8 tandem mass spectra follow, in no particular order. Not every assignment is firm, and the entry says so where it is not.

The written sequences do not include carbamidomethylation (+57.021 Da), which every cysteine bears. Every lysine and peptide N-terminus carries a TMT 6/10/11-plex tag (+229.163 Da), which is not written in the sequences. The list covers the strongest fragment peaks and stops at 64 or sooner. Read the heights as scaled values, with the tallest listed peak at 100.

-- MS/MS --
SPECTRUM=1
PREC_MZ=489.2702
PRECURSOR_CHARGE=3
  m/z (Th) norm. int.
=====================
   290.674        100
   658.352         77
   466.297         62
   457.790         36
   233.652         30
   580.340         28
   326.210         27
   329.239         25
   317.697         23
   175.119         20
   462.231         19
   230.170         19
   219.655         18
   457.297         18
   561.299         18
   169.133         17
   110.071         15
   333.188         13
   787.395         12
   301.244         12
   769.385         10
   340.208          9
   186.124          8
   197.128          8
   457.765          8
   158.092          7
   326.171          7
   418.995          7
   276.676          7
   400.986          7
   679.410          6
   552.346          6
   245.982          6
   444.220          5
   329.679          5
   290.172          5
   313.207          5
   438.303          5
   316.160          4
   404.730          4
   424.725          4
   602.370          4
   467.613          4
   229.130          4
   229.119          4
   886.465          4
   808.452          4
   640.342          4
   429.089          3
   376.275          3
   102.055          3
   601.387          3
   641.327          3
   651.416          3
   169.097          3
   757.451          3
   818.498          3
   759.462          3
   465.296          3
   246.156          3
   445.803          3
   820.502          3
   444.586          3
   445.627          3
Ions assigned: 102.055 immonium E, 110.071 immonium H, 158.092 y1-NH3, 169.133 internal PV-CO, 175.119 y1, 197.128 internal PV, 229.119 internal VE, 229.130 y2-NH3, 230.170 intact tag, 233.652 b2++, 246.156 y2, 290.674 b3++, 301.244 a1, 316.160 y3-NH3, 326.171 internal VEP, 329.239 b1, 329.679 y6++, 333.188 y3, 340.208 b4++, 404.730 b5++, 438.303 a2, 444.220 y4-H2O, 462.231 y4, 466.297 b2, 552.346 a3, 561.299 y5, 580.340 b3, 640.342 y6-H2O, 641.327 y6-NH3, 651.416 a4, 658.352 y6, 679.410 b4, 769.385 y7-H2O, 787.395 y7, 808.452 b5, 886.465 y8
Assignment: VHNVEPVESAR
How sure: firm

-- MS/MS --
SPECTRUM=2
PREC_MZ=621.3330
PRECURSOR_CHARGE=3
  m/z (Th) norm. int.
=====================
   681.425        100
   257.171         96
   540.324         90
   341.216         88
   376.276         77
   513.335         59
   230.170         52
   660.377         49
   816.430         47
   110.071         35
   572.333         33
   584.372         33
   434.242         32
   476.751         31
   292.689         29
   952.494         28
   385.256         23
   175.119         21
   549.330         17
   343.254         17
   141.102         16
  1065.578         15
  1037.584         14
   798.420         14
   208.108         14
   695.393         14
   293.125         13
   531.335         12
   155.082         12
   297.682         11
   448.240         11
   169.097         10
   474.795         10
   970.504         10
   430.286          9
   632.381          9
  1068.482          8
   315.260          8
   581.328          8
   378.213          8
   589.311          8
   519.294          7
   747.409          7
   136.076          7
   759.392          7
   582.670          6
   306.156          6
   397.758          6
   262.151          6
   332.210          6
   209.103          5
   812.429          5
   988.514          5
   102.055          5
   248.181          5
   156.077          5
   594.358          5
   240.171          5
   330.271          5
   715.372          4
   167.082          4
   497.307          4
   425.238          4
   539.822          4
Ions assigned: 102.055 immonium E, 110.071 immonium H, 141.102 internal PA-CO, 155.082 internal PG, 169.097 internal PA, 209.103 internal AH, 230.170 intact tag, 257.171 y2++, 292.689 y3++, 306.156 internal PAH, 315.260 a1, 341.216 y4++, 343.254 b1, 376.276 y1, 397.758 y5++, 430.286 b2, 474.795 y7++, 513.335 y2, 531.335 b3, 584.372 y3, 632.381 a4, 660.377 b4, 681.425 y4, 747.409 b5, 816.430 b6-H3PO4, 970.504 b8-H3PO4, 1068.482 b8
Assignment: ISTESS[+79.9663]PGLPAHK
How sure: firm

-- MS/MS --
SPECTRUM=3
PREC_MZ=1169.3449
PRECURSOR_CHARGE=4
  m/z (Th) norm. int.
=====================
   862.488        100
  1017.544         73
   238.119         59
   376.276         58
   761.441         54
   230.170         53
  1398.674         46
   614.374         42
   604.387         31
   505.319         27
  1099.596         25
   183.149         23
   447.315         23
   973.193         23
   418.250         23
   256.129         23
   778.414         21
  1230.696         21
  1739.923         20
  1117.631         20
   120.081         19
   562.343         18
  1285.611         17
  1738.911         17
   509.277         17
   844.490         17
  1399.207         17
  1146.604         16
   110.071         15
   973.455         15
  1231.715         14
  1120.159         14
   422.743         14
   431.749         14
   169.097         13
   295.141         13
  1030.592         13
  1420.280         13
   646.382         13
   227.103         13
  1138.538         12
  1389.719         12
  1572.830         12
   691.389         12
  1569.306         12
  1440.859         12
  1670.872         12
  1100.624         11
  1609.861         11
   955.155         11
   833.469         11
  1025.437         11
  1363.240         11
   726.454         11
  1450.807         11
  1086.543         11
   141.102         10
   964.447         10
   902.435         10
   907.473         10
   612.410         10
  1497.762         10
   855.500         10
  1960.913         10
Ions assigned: 110.071 immonium H, 120.081 immonium F, 141.102 internal PA-CO, 169.097 internal PA, 227.103 internal PE, 230.170 intact tag, 238.119 internal PAS-H2O, 256.129 internal PAS, 376.276 y1, 418.250 b2, 505.319 y2, 509.277 y7++, 604.387 y3, 614.374 b4, 761.441 b5, 862.488 b6, 1017.544 y7, 1030.592 b8, 1099.596 b9-H2O, 1230.696 b10
Assignment: STPVFTPASLPIPSQPEFSHDIFIPS[+79.9663]PSLEEPSNDVEK
How sure: tentative
Not ruled out: STPVFTPASLPIPS[+79.9663]QPEFSHDIFIPSPSLEEPSNDVEK (speculative); STPVFTPASLPIPSQPEFS[+79.9663]HDIFIPSPSLEEPSNDVEK (speculative); STPVFTPASLPIPSQPEFSHDIFIPSPS[+79.9663]LEEPSNDVEK (speculative)
The fragments leave the site open.

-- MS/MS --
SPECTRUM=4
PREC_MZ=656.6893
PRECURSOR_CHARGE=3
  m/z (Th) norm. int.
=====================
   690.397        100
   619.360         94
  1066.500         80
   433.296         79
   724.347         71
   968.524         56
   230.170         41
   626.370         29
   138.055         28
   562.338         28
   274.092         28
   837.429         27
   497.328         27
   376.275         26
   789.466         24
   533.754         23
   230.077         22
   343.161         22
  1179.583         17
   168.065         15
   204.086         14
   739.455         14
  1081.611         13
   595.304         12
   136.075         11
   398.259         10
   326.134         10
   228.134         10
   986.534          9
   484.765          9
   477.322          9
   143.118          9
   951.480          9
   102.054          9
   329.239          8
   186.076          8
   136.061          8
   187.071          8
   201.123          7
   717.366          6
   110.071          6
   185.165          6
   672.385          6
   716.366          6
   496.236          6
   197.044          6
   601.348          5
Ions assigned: 102.054 immonium E, 187.071 internal GE, 228.134 internal LN, 230.077 internal ND, 230.170 intact tag, 329.239 b1, 343.161 internal LND, 376.275 y1, 398.259 b2-H3PO4, 433.296 y2, 496.236 b2, 497.328 b3-H3PO4, 562.338 y3, 595.304 b3, 601.348 y4-H2O, 619.360 y4, 626.370 b4-H3PO4, 672.385 y5-H2O, 690.397 y5, 724.347 b4, 739.455 b5-H3PO4, 789.466 y6, 837.429 b5, 951.480 b6, 968.524 b7-H3PO4, 1066.500 b7, 1081.611 b8-H3PO4, 1179.583 b8
Assignment: VS[+79.9663]VELNDLVAGEGK
How sure: firm

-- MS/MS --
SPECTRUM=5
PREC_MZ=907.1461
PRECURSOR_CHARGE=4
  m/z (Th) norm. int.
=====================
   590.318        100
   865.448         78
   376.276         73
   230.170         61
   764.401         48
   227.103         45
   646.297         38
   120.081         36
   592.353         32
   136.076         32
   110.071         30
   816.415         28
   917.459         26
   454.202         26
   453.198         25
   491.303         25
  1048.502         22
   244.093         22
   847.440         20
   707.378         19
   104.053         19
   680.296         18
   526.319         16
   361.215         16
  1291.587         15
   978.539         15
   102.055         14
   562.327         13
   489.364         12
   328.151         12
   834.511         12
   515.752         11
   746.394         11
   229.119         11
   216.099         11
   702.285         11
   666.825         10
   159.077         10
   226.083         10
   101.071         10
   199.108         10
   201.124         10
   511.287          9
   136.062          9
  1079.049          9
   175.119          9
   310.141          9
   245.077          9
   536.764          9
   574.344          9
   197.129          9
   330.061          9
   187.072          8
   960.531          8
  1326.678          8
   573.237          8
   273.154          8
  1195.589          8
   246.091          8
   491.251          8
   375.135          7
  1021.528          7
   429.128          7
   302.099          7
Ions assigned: 102.055 immonium E, 104.053 immonium M, 159.077 internal TG, 187.072 internal EG, 197.129 internal VP, 199.108 internal PE-CO, 201.124 internal EV-CO, 216.099 internal NE-CO, 226.083 internal NE-H2O, 227.103 internal PE, 229.119 internal EV, 230.170 intact tag, 244.093 internal NE, 245.077 internal DE, 246.091 internal MN, 302.099 internal DEG, 310.141 internal PET-H2O, 328.151 internal PET, 375.135 internal MNE, 376.276 y1, 491.251 b2, 491.303 y2, 526.319 b3-CH4SO, 562.327 a3, 573.237 internal PETMN, 574.344 y3-H2O, 590.318 b3, 592.353 y3, 666.825 y11-H2O++, 707.378 y4, 746.394 y5-H2O, 764.401 y5, 816.415 b5, 847.440 y6-H2O, 865.448 y6, 917.459 b6, 978.539 y7, 1048.502 b7, 1291.587 b9
Assignment: M[+15.9949]NVPETMNEVLDMS[+79.9663]DDEGEDAITGDTDK
How sure: good

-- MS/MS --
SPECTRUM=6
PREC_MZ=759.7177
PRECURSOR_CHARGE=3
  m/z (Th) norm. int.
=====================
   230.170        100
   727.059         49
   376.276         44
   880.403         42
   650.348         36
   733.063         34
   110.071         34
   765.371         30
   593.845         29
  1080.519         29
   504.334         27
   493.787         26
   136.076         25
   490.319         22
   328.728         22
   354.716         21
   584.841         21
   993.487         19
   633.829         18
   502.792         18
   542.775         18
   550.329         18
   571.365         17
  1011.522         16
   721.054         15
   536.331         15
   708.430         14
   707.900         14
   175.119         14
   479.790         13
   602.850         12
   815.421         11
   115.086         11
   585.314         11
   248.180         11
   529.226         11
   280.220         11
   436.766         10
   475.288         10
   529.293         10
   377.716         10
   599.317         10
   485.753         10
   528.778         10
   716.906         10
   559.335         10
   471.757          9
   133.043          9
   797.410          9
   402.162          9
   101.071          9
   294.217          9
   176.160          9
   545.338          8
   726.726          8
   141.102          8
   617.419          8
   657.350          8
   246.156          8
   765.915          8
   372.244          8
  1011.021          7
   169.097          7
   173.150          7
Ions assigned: 133.043 immonium C(cam), 230.170 intact tag, 294.217 b1++, 328.728 b2-H3PO4++, 372.244 b3-H3PO4++, 376.276 y1, 377.716 b2++, 436.766 b4-H3PO4++, 485.753 b4++, 490.319 y2, 493.787 b5-H3PO4++, 542.775 b5++, 550.329 b6-H3PO4++, 593.845 b7-H3PO4++, 599.317 b6++, 633.829 b7-H2O++, 650.348 y3, 707.900 b9-H3PO4++, 727.059 prec-H3PO4+++, 765.371 y4, 880.403 y5, 993.487 y6, 1080.519 y7
Assignment: KS[+79.9663]SENLSLDDCNK
How sure: firm

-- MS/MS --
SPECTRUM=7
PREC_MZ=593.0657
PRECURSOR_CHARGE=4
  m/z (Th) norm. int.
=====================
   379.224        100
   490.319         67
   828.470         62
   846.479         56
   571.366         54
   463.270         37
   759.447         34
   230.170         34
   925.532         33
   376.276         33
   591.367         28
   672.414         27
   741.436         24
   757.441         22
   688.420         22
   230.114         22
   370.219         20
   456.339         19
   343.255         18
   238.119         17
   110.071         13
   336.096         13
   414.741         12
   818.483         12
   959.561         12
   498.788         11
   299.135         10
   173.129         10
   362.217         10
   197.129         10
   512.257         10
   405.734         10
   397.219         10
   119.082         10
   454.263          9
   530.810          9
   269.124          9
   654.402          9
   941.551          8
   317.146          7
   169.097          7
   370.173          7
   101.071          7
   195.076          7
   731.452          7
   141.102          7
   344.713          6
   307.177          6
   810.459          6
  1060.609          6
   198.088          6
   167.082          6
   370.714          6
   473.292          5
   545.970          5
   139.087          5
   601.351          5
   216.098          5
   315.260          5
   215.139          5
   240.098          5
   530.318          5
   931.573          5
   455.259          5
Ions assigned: 101.071 immonium Q, 141.102 internal AP-CO, 169.097 internal AP, 197.129 internal LT-H2O, 198.088 internal QS-H2O, 215.139 internal LT, 216.098 internal QS, 230.114 internal TQ, 230.170 intact tag, 299.135 internal TQS-H2O, 315.260 a1, 317.146 internal TQS, 336.096 internal PAS[+79.9663], 343.255 b1, 344.713 y4++, 376.276 y1, 379.224 y5-H3PO4++, 414.741 y6-H3PO4++, 456.339 b2, 463.270 y7-H3PO4++, 473.292 y2-NH3, 490.319 y2, 498.788 y8-H3PO4++, 512.257 y7++, 571.366 b3, 591.367 y3, 654.402 b4-H2O, 672.414 b4, 688.420 y4, 731.452 a5, 741.436 b5-H2O, 757.441 y5-H3PO4, 759.447 b5, 818.483 a6, 828.470 b6-H2O, 846.479 b6, 925.532 y7-H3PO4, 931.573 a7, 941.551 b7-H2O, 959.561 b7, 1060.609 b8
Assignment: ILDTSSLTQSAPAS[+79.9663]PTNK
How sure: firm

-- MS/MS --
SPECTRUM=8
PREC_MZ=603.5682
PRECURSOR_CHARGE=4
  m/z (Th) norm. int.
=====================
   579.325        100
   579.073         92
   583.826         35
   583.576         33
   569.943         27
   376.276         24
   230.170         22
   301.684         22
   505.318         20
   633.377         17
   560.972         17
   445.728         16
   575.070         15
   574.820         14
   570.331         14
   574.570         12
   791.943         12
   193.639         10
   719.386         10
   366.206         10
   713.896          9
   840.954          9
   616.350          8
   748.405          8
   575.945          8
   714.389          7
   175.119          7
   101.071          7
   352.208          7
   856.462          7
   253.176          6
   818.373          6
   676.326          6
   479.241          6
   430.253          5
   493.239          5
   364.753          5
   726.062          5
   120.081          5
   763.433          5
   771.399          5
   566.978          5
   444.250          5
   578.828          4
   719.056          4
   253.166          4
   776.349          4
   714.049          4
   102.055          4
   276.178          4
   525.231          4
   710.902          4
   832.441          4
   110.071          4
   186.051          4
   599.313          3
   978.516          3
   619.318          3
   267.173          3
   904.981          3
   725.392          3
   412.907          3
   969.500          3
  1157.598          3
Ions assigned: 101.071 immonium Q, 102.055 immonium E, 120.081 immonium F, 193.639 b1++, 230.170 intact tag, 253.166 y2++, 267.173 b2++, 301.684 b3-H3PO4++, 366.206 b4-H3PO4++, 376.276 y1, 444.250 b6-H3PO4++, 493.239 b6++, 505.318 y2, 525.231 internal PPSQD, 579.073 prec-H3PO4++++, 579.325 prec-H3PO4++++ 13C, 599.313 prec-NH3++++, 616.350 y3-NH3, 619.318 b8-NH3++, 633.377 y3, 713.896 y10++, 748.405 y4, 763.433 y11++, 791.943 y12++, 840.954 b13-H3PO4++, 856.462 y13++, 904.981 b14-H3PO4++, 969.500 b15-H3PO4++, 1157.598 y8
Assignment: RFS[+79.9663]EGVLRPPSQDQEK
How sure: firm

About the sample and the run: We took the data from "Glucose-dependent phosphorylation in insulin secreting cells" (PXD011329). The analysed material came from Rattus norvegicus. For digestion, trypsin was used. Instrument for these spectra: LTQ Orbitrap Elite.